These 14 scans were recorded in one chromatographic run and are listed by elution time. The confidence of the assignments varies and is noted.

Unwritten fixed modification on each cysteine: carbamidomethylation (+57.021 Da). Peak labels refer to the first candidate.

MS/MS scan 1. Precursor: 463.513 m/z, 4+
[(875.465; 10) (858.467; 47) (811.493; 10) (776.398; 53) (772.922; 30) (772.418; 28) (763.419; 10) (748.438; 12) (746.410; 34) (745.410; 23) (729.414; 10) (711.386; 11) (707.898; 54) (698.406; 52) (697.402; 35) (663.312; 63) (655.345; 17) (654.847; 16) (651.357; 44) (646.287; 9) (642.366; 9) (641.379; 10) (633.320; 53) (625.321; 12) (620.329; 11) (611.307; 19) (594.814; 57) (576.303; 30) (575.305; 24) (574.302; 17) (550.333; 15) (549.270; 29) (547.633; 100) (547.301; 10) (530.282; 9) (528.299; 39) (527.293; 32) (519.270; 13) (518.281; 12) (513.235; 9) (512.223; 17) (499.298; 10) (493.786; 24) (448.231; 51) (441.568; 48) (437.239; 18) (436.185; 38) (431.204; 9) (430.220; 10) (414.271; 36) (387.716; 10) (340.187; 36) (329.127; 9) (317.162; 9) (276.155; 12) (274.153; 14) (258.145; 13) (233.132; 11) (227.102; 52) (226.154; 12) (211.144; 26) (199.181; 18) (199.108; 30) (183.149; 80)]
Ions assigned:
633.320  y6
317.162  y6^2+
858.467  y8 +PK
493.786  y9^2+ +K
594.814  y11^2+ +SD
651.357  y12^2+ +L
707.898  y13^2+ +L
772.418  y14^2+ +E
547.633  y15^3+ +P
211.144  b2 +PL
437.239  b4 +PE
745.410  b14^2+
763.419  y14-18^2+
183.149  a2
340.187  int(LPE)
772.922  y14^2+ M+1
Call: PLPELLSDKPKPSSNTK
Certainty: near certain, 99%
Lower-ranked matches: nothing close
Modified residues: none
Theoretical neutral mass: 1850.0149 Da
Stretches of unproven order: P1-L2, S7-D8, P10-K11, P12-S14, N15-K17
Apparently also in the isolation window: M[Oxidation]LNHVLNICEK, 3+, precursor 462.90. Ions: y2 276.155, y3 436.185, y4 549.270, y5 663.312, y6 776.398, y7 875.465

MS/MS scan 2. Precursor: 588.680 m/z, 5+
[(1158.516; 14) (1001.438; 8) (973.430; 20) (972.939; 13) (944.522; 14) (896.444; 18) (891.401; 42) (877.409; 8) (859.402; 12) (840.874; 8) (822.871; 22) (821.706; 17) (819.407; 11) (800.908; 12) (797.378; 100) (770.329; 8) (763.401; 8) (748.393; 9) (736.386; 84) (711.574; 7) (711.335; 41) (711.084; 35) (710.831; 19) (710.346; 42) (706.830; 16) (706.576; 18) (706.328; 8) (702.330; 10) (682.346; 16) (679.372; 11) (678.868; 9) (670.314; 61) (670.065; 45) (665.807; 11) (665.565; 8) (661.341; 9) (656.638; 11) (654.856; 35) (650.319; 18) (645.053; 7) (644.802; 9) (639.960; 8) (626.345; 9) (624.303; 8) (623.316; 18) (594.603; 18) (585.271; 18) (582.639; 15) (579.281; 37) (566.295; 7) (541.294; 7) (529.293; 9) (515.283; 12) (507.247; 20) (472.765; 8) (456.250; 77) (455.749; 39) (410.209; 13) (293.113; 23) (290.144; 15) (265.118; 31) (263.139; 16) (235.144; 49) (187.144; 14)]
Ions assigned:
566.295  y4
623.316  y5 +G
710.346  y6 +S
797.378  y7 +S
896.444  y8 +V
507.247  y14^3+
702.330  y18^3+
821.706  y21^3+ +NED
859.402  y22^3+ +L
263.139  b2 +VY
710.831  b11^2+
644.802  b10-17^2+
235.144  a2
585.271  prec-17^5+
Call: VYTLNEDRQWDDRGTGHVSSGYVER
Certainty: very likely, 90%
Lower-ranked matches: nothing close
Modified residues: none
Theoretical neutral mass: 2938.3594 Da
Stretches of unproven order: V1-Y2, N5-D7, R8-D11, D12-H17, Y22-R25

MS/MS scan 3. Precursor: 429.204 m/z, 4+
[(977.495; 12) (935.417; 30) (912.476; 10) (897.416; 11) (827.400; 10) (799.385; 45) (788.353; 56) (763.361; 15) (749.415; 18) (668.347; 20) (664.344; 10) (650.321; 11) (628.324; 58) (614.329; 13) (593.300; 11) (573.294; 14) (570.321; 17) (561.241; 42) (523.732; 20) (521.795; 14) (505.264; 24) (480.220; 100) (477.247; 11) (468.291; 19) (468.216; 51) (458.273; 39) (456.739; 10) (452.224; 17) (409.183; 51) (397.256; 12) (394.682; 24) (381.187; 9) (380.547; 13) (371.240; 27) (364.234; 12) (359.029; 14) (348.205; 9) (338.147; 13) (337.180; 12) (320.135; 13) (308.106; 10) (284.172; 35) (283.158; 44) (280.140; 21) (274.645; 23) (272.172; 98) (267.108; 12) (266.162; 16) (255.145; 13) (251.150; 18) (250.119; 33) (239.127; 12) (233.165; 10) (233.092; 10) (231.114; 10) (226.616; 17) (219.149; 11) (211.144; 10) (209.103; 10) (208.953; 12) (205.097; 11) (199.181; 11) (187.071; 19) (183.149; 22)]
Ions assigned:
284.172  y2 +HK
397.256  y3 +L
468.291  y4 +A
628.324  y5 +C
788.353  y6 +C
394.682  y6^2+
935.417  y7 +F
468.216  y7^2+
561.241  y9^2+ +GQ[Deamidated]
280.140  b3 +AAH
409.183  b4 +E
205.097  b4^2+
480.220  b5 +A
593.300  b6 +L
650.321  b7 +G
266.162  y2-18
381.187  b8-18^2+
452.224  a5
320.135  int(AHE-18)
338.147  int(AHE)
Call: AAHEALGQ[Deamidated]FCCALHK
Certainty: very likely, 95%
Lower-ranked matches: nothing close
Modified residues: deamidation on Q8
Theoretical neutral mass: 1712.7763 Da
Stretches of unproven order: A1-H3, H14-K15
Apparently also in the isolation window: LLHFSNDSVPR, 3+, precursor 428.90. Ions: y2 272.172, b3 364.234, y3 371.240, y4 458.273, b7 827.400

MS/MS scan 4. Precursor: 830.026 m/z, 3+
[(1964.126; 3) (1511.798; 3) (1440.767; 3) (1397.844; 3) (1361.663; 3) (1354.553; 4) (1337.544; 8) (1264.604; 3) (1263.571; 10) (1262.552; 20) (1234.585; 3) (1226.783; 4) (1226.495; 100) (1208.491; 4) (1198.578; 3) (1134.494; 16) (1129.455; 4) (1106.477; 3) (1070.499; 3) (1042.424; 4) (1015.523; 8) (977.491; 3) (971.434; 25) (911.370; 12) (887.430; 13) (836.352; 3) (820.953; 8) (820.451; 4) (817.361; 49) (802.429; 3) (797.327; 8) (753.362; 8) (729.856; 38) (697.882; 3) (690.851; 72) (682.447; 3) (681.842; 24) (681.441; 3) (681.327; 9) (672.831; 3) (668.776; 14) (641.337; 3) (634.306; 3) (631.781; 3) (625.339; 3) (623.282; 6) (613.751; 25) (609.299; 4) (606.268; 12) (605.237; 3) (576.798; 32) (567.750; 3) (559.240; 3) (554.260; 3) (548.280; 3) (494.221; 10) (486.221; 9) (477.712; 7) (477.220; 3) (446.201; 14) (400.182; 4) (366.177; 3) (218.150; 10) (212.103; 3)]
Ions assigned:
494.221  y4
797.327  y7 +TSD
911.370  y8 +N
1226.495  y11 +PSM
613.751  y11^2+
1354.553  y12 +Q
836.352  y15^2+ +PGY
606.268  b5
817.361  b7 +PN
971.434  b9 +PG
486.221  b9^2+
1134.494  b10 +Y
567.750  b10^2+
1262.552  b11 +Q
631.781  b11^2+
1208.491  y11-18
605.237  y11-17^2+
668.776  y12-18^2+
753.362  b7-64
400.182  b7-18^2+
477.220  b9-18^2+
477.712  b9-17^2+
1070.499  b10-64
559.240  b10-17^2+
212.103  int(PN)
366.177  int(PNPG)
446.201  int(PGYQ)
Call: RNSM[Oxidation]TPNPGYQPSMNTSDMMGR
Certainty: very likely, 90%
Lower-ranked matches: nothing close
Modified residues: oxidation on M4
Theoretical neutral mass: 2487.0399 Da
Stretches of unproven order: R1-T5, P6-N7, P8-G9, P12-M14, T16-D18, M19-R22

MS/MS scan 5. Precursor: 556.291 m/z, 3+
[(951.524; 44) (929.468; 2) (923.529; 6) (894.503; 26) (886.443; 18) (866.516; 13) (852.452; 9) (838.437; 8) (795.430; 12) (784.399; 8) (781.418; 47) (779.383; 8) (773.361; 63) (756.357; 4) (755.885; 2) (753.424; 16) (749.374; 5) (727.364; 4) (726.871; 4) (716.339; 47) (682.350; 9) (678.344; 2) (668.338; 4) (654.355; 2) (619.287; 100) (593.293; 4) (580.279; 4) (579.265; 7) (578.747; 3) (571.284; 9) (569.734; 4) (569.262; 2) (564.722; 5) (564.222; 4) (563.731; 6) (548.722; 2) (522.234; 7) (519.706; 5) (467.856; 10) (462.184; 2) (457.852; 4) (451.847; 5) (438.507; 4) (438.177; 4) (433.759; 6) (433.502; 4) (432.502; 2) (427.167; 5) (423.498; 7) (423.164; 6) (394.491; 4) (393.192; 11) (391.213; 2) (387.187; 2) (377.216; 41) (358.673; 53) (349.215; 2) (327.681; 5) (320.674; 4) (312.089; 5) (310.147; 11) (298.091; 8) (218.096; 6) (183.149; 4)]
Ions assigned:
393.192  y3 +SMR
522.234  y4 +E
619.287  y5 +P
310.147  y5^2+
716.339  y6 +P
358.673  y6^2+
773.361  y7 +G
387.187  y7^2+
886.443  y8 +L
755.885  y13^2+
784.399  y14^2+ +G
571.284  b5
668.338  b6 +P
781.418  b7 +L
391.213  b7^2+
894.503  b8 +L
951.524  b9 +G
753.424  a7
923.529  a9
Call: VGERQ[Deamidated]PLLGPPESMR
Certainty: near certain, 99%
Lower-ranked matches: nothing close
Modified residues: deamidation on Q5
Theoretical neutral mass: 1665.8508 Da
Stretches of unproven order: E3-Q5, S13-R15

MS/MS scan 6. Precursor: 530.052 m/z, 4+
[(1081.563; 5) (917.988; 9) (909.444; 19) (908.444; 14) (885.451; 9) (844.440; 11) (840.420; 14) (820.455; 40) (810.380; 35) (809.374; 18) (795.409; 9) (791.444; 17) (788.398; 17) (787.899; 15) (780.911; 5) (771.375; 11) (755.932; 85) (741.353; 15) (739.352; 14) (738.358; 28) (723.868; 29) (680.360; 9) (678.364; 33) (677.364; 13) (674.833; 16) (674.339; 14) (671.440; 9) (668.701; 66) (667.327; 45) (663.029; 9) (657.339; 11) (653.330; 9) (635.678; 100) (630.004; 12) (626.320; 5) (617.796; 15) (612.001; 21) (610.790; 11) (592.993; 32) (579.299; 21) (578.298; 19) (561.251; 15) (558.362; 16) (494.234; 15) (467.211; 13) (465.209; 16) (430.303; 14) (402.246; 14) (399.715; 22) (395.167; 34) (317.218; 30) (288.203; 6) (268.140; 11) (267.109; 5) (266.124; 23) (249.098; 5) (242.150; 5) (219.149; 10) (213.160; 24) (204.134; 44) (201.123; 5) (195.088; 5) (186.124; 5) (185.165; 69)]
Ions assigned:
204.134  y2 +GK
317.218  y3 +I
430.303  y4 +I
558.362  y5 +Q
671.440  y6 +L
755.932  y13^2+
820.455  y14^2+ +E
592.993  y15^3+ +H
612.001  y16^3+ +G
635.678  y17^3+ +A
668.701  y18^3+ +V
213.160  b2 +IV
667.327  b12^2+
723.868  b13^2+ +L
844.440  b15^2+ +LQ
186.124  y2-18
185.165  a2
195.088  int(GH)
242.150  int(LQ)
249.098  int(HE-18)
266.124  int(AGH)
267.109  int(HE)
395.167  int(AGHE)
Call: IVAGHEPERTNELLQIIGK
Certainty: near certain, 99%
Lower-ranked matches: nothing close
Modified residues: none
Theoretical neutral mass: 2116.1641 Da
Stretches of unproven order: P7-E12, G18-K19

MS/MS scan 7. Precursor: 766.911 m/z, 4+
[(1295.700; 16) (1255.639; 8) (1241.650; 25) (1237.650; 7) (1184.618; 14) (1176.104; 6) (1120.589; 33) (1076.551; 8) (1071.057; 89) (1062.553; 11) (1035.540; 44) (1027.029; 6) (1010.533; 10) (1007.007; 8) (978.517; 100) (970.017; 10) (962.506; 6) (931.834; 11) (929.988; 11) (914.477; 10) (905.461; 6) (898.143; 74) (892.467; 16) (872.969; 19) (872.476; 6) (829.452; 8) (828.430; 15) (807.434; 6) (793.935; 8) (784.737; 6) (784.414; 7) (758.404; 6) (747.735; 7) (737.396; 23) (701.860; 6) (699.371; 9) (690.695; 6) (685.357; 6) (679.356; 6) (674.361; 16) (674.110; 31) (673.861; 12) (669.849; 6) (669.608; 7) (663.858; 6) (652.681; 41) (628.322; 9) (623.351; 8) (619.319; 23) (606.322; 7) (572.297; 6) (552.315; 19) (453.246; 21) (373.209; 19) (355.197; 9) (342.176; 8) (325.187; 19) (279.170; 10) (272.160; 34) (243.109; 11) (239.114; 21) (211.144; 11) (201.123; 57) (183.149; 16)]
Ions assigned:
663.858  y12^2+
737.396  y13^2+ +F
793.935  y14^2+ +I
829.452  y15^2+ +A
872.969  y16^2+ +S
929.988  y17^2+ +N
978.517  y18^2+ +P
652.681  y18^3+
1035.540  y19^2+ +N
690.695  y19^3+
1071.057  y20^2+ +A
1120.589  y21^2+ +V
1184.618  y22^2+ +Q
1241.650  y23^2+ +N
898.143  y25^3+ +PL
931.834  y26^3+ +T
201.123  b2 +TV
272.160  b3 +A
373.209  b4 +T
1027.029  y19-17^2+
1062.553  y20-17^2+
1176.104  y22-17^2+
355.197  b4-18
807.434  b8-18
183.149  int(PL-28)
211.144  int(PL)
243.109  int(NQ)
325.187  int(PLN)
342.176  int(NQV)
453.246  int(PLNQ)
552.315  int(PLNQV)
623.351  int(PLNQVA)
Call: TVATPLNQVANPNSAIFGGARPREEVVQ[Deamidated]K
Certainty: near certain, 99%
Lower-ranked matches: nothing close
Modified residues: deamidation on Q28
Theoretical neutral mass: 3063.6101 Da
Stretches of unproven order: T1-V2, P5-L6, G18-K29

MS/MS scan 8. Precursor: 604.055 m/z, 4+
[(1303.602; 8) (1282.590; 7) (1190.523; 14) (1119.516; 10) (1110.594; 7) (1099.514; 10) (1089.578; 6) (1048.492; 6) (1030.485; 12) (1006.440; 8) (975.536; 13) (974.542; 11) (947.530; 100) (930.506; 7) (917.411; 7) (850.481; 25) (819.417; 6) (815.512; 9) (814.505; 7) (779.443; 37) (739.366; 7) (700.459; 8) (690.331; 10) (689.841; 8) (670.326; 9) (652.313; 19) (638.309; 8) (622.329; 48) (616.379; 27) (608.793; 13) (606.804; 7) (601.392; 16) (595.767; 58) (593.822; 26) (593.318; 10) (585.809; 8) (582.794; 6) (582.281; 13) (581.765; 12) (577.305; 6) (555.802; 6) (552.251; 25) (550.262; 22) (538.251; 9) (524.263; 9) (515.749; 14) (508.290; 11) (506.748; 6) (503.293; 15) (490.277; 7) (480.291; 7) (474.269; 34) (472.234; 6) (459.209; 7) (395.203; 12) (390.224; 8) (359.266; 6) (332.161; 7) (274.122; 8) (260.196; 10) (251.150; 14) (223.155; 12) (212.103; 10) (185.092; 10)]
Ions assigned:
503.293  y4
616.379  y5 +L
779.443  y6 +Y
390.224  y6^2+
850.481  y7 +A
947.530  y8 +P
474.269  y8^2+
1110.594  y9 +Y
555.802  y9^2+
185.092  b2 +SP
917.411  b8
459.209  b8^2+
1030.485  b9 +I
515.749  b9^2+
1190.523  b10 +C
595.767  b10^2+
1303.602  b11 +I
652.313  b11^2+
930.506  y8-17
506.748  b9-18^2+
274.122  int(IC)
332.161  int(YPA)
Call: SPADQDRFICIYPAYLNNKK
Certainty: near certain, 99%
Lower-ranked matches: nothing close
Modified residues: only the fixed ones
Theoretical neutral mass: 2412.1896 Da
Stretches of unproven order: S1-P2, A3-F8, N17-K20
Apparently also in the isolation window: HIGSINPNCNVLEVIK, 3+, precursor 602.99. Ions: b2 251.150, y2 260.196, y3 359.266, b4 395.203, b5 508.290, y5 601.392, b6 622.329, y6 700.459, y7 814.505

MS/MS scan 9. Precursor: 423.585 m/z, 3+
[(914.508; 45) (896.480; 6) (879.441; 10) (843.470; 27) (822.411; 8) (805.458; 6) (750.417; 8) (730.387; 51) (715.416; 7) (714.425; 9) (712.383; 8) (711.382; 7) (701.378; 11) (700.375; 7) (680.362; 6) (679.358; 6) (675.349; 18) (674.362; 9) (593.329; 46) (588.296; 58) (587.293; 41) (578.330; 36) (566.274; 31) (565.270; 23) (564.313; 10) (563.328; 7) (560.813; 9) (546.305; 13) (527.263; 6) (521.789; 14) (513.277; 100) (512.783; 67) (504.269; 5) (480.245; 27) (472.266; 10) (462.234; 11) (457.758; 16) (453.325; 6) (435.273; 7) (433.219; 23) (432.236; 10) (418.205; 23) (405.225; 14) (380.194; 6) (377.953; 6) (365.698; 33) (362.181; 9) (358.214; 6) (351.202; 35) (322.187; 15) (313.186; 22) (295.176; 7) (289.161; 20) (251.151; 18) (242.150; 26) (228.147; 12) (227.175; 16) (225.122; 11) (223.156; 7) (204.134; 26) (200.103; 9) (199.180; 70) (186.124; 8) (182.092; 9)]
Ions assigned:
204.134  y2 +GK
351.202  y3 +F
480.245  y4 +Q[Deamidated]
593.329  y5 +L
730.387  y6 +H
365.698  y6^2+
843.470  y7 +L
914.508  y8 +A
457.758  y8^2+
521.789  y9^2+ +Q
578.330  y10^2+ +L
227.175  b2 +IL
186.124  y2-18
462.234  y4-18
513.277  y9-17^2+
199.180  a2
200.103  int(QA)
223.156  int(LH-28)
242.150  int(LQ)
251.151  int(LH)
313.186  int(LQA)
322.187  int(ALH)
380.194  int(HLQ[Deamidated])
435.273  int(ALHL)
527.263  int(HLQ[Deamidated]F)
Call: ILQALHLQ[Deamidated]FGK
Certainty: near certain, 99%
Lower-ranked matches: nothing close
Modified residues: deamidation on Q8
Theoretical neutral mass: 1267.7289 Da
Stretches of unproven order: G10-K11

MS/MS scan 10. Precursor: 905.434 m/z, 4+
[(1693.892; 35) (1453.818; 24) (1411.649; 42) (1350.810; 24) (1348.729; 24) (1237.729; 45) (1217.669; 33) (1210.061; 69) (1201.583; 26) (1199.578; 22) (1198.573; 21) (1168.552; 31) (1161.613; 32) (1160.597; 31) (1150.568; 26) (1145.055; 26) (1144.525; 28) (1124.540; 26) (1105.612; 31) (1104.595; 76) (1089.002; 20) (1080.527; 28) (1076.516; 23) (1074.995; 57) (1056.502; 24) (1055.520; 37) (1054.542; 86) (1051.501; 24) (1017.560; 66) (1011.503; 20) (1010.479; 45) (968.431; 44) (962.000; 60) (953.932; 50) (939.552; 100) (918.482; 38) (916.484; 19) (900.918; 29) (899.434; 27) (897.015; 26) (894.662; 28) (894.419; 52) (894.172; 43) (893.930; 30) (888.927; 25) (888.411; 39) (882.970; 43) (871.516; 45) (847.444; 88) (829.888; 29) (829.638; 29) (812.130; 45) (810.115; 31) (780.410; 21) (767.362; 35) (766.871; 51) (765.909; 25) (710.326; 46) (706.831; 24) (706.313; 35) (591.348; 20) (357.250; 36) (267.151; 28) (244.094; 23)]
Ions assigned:
591.348  y6
1017.560  y10
1104.595  y11 +S
1217.669  y12 +I
1348.729  y13 +M
1693.892  y16 +PTF
847.444  y16^2+
882.970  y17^2+ +A
918.482  y18^2+ +A
962.000  y19^2+ +S
1054.542  y21^2+ +GQ
968.431  b9
1168.552  b11 +SL
1411.649  b13 +QD
706.313  b13^2+
953.932  b19-18^2+
Call: GISEDSHLESLQDVGQSAAPTFMISPETVTGTGKK picked at isotope +1
Certainty: very likely, 85%
Lower-ranked matches: other - long shot, 15%
Modified residues: none
Theoretical neutral mass: 3616.7567 Da
Stretches of unproven order: G1-E9, S10-L11, Q12-D13, G15-Q16, P20-F22, P26-V29, T30-K35

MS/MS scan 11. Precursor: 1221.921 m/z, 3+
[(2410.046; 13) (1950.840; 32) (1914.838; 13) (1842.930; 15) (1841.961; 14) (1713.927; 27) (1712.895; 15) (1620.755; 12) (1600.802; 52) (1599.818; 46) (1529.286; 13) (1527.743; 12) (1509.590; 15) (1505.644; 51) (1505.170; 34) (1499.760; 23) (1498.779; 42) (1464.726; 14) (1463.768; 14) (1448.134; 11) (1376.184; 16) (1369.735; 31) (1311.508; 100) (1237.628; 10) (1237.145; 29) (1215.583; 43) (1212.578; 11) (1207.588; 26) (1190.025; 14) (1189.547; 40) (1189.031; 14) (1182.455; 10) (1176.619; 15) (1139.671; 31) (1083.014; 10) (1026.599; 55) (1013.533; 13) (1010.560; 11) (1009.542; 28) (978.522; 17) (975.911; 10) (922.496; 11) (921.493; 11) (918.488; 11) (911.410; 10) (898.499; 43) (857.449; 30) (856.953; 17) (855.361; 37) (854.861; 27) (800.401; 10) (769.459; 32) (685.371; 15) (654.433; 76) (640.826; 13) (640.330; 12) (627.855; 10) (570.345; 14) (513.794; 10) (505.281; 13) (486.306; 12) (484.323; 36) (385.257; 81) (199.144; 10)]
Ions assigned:
385.257  y3 +PLR
484.323  y4 +V
654.433  y6 +GI
769.459  y7 +D
898.499  y8 +E
1026.599  y9 +K
513.794  y9^2+
1139.671  y10 +I
570.345  y10^2+
627.855  y11^2+ +D
1369.735  y12 +D
685.371  y12^2+
1498.779  y13 +E
1599.818  y14 +T
800.401  y14^2+
1712.895  y15 +L
856.953  y15^2+
1841.961  y16 +E
921.493  y16^2+
1013.533  y18^2+ +AL
1176.619  y21^2+ +PTQ
1182.455  b10
1311.508  b11 +E
1509.590  b13 +PT
854.861  b15^2+ +QA
911.410  b16^2+ +L
1950.840  b17 +E
975.911  b17^2+
1505.170  b26^2+
505.281  y9-17^2+
1215.583  prec-18^3+
640.330  int(PTQALE)
855.361  b15^2+ M+1
857.449  y15^2+ M+1
Call: SMDFEEAERSEPTQALELTEDDIKEDGIVPLR picked at isotope +1
Certainty: very likely, 90%
Lower-ranked matches: nothing close
Modified residues: none
Theoretical neutral mass: 3661.7305 Da
Stretches of unproven order: S1-S10, P12-T13, G27-I28, P30-R32

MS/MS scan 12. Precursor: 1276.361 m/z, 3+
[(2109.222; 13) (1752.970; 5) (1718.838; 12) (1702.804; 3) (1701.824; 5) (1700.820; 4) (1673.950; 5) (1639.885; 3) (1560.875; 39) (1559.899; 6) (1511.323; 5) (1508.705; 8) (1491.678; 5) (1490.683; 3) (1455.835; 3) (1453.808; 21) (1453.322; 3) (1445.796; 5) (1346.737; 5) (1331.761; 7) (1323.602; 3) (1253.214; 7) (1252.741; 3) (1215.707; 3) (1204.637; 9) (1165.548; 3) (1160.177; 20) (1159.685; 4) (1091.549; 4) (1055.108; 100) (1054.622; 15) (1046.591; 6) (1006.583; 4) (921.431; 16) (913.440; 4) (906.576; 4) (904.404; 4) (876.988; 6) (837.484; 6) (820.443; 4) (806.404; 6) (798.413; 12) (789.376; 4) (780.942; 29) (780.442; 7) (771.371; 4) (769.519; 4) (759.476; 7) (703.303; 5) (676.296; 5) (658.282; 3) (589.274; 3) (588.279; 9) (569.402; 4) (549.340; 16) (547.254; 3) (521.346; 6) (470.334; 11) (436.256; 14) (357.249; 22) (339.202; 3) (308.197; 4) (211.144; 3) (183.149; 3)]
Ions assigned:
357.249  y3 +PLK
470.334  y4 +L
569.402  y5 +V
769.519  y7 +SI
906.576  y8 +H
1560.875  y14
780.942  y14^2+
1673.950  y15 +I
837.484  y15^2+
1006.583  y18^2+ +PLQ
2109.222  y19 +P
1055.108  y19^2+
1160.177  y21^2+ +PL
1331.761  y25^2+
1453.808  y27^2+ +PF
1511.323  y28^2+ +D
806.404  b8
921.431  b9 +D
1165.548  b11 +PF
1508.705  b15
1718.838  b17 +PL
1046.591  y19-17^2+
676.296  b7-17
789.376  b8-17
904.404  b9-17
1490.683  b15-18
1491.678  b15-17
1700.820  b17-18
1701.824  b17-17
183.149  int(PL-28)
211.144  int(PL)
308.197  int(PLP)
339.202  int(QPL)
436.256  int(QPLP)
549.340  int(PPLQI)
588.279  int(PFGTGQ)
Call: LSSSFGNLDPFGTGQPLPPLQIPQ[Deamidated]QTAQHSIVLPLK
Certainty: long shot, 30%
Lower-ranked matches: LSSSFGNLDPFGTGQPLPPLQIPQQTAQ[Deamidated]HSIVLPLK - long shot, 30%; LSSSFGNLDPFGTGQPLPPLQIPQQ[Deamidated]TAQHSIVLPLK - long shot, 25%
Positional isomers that this scan does not fully resolve.

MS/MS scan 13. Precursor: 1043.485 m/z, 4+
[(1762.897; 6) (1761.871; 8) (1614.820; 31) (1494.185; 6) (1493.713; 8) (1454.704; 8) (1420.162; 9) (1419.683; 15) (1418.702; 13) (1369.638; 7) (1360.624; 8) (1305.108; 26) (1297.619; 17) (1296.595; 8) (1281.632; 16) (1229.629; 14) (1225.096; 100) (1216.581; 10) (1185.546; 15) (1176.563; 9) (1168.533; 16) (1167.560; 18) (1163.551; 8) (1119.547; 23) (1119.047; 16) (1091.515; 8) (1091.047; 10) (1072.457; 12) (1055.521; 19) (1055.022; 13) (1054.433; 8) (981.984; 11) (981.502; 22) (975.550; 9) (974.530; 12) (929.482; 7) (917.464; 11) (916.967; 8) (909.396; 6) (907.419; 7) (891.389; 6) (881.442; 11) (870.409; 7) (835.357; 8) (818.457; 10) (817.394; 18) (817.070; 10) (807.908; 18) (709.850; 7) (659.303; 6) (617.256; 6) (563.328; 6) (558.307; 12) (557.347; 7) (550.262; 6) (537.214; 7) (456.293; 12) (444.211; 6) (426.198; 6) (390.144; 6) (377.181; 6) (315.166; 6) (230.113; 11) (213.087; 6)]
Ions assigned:
456.293  y4
557.347  y5 +T
818.457  y7 +NF
981.502  y8 +Y
1281.632  y10 +NW
1418.702  y11 +H
709.850  y11^2+
1614.820  y13 +PV
807.908  y13^2+
1761.871  y14 +F
881.442  y14^2+
916.967  y15^2+ +A
1055.022  y17^2+ +FE
1119.047  y19^2+ +GA
1176.563  y20^2+ +D
1225.096  y21^2+ +P
817.070  y21^3+
1305.108  y22^2+ +C
870.409  y22^3+
1369.638  y23^2+ +Q[Deamidated]
1420.162  y24^2+ +T
1493.713  y25^2+ +F
315.166  b4
444.211  b5 +E
659.303  b7 +NT
909.396  b9 +SY
1072.457  b10 +Y
1185.546  b11 +I
1167.560  y20-18^2+
1216.581  y21-17^2+
1296.595  y22-17^2+
1360.624  y23-18^2+
426.198  b5-18
891.389  b9-18
1054.433  b10-18
1168.533  b11-17
213.087  int(PD)
617.256  int(PDGAFE)
917.464  y15^2+ M+1
1055.521  y17^2+ M+1
1119.547  y19^2+ M+1
Call: GGVTENTSYYIFTQ[Deamidated]CPDGAFEAFPVHNWYNFTPLAR
Certainty: toss-up, 50%
Lower-ranked matches: GGVTENTSYYIFTQCPDGAFEAFPVHNWYNFTPLAR picked at isotope +1 - toss-up, 50%
The extra dalton could be deamidation or an isotope peak.

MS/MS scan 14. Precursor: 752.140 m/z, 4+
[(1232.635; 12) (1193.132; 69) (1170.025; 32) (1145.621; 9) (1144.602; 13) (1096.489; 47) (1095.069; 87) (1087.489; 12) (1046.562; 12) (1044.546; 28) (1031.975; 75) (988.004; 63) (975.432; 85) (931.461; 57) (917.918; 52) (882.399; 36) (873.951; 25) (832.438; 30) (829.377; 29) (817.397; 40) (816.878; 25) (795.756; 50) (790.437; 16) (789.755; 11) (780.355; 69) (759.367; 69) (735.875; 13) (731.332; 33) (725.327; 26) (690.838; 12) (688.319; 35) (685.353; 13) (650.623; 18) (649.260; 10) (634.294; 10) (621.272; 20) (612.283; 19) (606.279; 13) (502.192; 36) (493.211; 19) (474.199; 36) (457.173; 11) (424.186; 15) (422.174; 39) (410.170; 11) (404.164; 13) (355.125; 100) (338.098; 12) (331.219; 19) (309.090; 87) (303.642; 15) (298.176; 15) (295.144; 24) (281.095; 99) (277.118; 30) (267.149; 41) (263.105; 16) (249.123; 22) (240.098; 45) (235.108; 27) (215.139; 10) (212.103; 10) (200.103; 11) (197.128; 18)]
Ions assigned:
790.437  y7
1046.562  y9 +QQ
1232.635  y10 +W
685.353  y11^2+ +H
735.875  y12^2+ +T
873.951  y14^2+ +IY
931.461  y15^2+ +D
988.004  y16^2+ +L
1044.546  y17^2+ +L
1095.069  y18^2+ +T
1144.602  y19^2+ +V
1193.132  y20^2+ +P
795.756  y20^3+
298.176  int(PVT)
Call: CFLAQPVTLLDIYTHWQQTSELGRK picked at isotope +1
Certainty: very likely, 85%
Lower-ranked matches: CFLAQ[Deamidated]PVTLLDIYTHWQQTSELGRK - long shot, 5%
The extra dalton could be deamidation or an isotope peak.
Modified residues: only the fixed ones
Theoretical neutral mass: 3003.5277 Da
Stretches of unproven order: C1-Q5, I12-Y13, T19-K25

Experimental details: Sample species: Homo sapiens. Sample conditions: run type: fraction series; material: cell lysate tryptic digest; method: 2D SCX-RP UHPLC-MS/MS, long gradients; fraction: SCX 100 mM salt step. Digest: trypsin. The fragmentation method was HCD.